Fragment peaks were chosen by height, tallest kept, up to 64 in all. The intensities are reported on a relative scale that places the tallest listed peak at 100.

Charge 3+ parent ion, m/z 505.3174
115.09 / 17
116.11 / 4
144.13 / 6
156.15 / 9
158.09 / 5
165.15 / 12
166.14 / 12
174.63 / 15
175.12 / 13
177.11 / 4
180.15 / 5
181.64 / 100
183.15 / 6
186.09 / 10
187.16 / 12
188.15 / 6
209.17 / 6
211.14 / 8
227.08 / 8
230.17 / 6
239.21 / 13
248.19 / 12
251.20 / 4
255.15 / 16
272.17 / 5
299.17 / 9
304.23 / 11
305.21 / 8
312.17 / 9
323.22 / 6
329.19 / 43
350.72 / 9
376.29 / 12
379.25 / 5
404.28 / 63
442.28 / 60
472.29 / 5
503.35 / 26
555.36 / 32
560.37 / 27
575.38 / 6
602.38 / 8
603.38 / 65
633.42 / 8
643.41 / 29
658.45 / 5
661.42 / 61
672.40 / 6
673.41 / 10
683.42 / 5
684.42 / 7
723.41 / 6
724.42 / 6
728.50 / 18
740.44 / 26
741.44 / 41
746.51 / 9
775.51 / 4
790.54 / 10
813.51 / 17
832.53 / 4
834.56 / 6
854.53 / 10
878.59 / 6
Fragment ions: 404.28 (b1); 661.42 (b4); 442.28 (y4); 329.19 (y3); 555.36 (y5); 643.41 (b4-H2O); 560.37 (b3); 503.35 (b2); 740.44 (y7); 813.51 (b6-H2O); 255.15 (y2-NH3); 175.12 (y1); 376.29 (a1); 186.09 (internal GQ); 312.17 (y3-NH3); 299.17 (internal LGQ); 633.42 (a4); 305.21 (intact tag); 723.41 (y7-NH3); 683.42 (y6); 158.09 (y1-NH3); 272.17 (y2)
What it could be:
- [+304.2071]-VVGTLGQILGPR [99%]
Mods: a TMTpro tag on the N-terminus | Chemical formula: C62[13C]7H121N17[15N]2O18 | Theoretical neutral mass: 1512.9313 Da | Error: -0.6 ppm | Matched intensity: 48% | Bond coverage: 11 of 11 | Observed mass: 1512.930 Da | Order not shown by the fragments: none

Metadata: The protease here was trypsin. MS instrument: Orbitrap Exploris 480. Multiply charged fragments may be listed at their singly charged m/z, since the data were charge-deconvoluted.